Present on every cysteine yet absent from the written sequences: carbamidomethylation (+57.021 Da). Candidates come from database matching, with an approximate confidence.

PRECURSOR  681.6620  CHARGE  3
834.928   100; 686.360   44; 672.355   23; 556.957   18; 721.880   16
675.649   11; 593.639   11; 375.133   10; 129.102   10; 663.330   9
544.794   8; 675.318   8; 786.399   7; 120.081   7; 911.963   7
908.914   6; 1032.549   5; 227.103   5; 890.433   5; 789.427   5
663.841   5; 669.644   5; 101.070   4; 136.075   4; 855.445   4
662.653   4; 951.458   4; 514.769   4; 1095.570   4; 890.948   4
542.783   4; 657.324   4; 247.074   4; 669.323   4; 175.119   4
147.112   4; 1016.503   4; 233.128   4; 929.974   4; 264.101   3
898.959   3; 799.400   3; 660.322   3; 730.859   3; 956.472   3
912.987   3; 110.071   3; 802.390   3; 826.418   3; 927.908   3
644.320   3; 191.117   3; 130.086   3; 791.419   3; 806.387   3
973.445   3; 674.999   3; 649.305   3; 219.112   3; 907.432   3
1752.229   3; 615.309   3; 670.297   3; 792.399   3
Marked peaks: 175.12 = y1 +R, 686.36 = y13²⁺, 721.88 = y14²⁺ +A, 786.40 = y15²⁺ +E, 834.93 = y16²⁺ +P, 556.96 = y16³⁺, 898.96 = y17²⁺ +Q, 956.47 = y18²⁺ +D, 247.07 = b2 +MD, 375.13 = b3 +Q, 826.42 = y16-NH3²⁺, 227.10 = int(PE), 101.07 = Imm-Q
Ranking: {"MDQPEAPCSSTGPRLAVAR": "90%"}
Elemental formula: C83H139N27O29S2
Calculated monoisotopic mass: 2041.9673 Da
Share of listed intensity explained: 48%
Bond coverage: 7 of 18
Measured neutral mass: 2041.964 Da
Order not shown by the fragments: P7-A18

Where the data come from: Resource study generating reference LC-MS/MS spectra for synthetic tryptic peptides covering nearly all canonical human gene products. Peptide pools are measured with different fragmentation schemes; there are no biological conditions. Fragmented using HCD. Origin: chemical peptide synthesis.